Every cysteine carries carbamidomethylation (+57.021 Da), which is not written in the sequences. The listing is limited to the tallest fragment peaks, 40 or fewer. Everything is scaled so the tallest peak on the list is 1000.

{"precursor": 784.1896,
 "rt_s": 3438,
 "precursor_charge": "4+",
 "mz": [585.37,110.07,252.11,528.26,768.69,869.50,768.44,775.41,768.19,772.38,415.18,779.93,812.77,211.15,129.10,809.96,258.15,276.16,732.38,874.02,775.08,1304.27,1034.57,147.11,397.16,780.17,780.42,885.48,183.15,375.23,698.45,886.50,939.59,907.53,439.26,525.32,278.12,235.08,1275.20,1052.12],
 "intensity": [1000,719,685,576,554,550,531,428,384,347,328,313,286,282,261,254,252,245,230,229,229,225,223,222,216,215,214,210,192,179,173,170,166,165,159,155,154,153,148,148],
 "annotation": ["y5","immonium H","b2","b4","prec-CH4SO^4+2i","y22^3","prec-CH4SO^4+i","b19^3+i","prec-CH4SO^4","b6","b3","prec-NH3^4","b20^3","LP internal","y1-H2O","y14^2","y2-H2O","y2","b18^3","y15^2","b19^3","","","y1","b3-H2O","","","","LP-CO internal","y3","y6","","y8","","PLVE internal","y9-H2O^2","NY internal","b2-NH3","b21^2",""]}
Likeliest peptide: HNYLPFIM(ox)ELLKTLAEHQQLIPLVEK (99%)
Chemical formula: C146H233N35O39S | Bond coverage: 13 of 25 | Organism: Homo sapiens | Measured neutral mass: 3132.729 Da | Order taken from the database: H1-N2, P5-F6, I7-L11, T13-Q18, P22-L23

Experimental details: Sample: Homo sapiens. Proteins were digested with trypsin. Frag. method: HCD.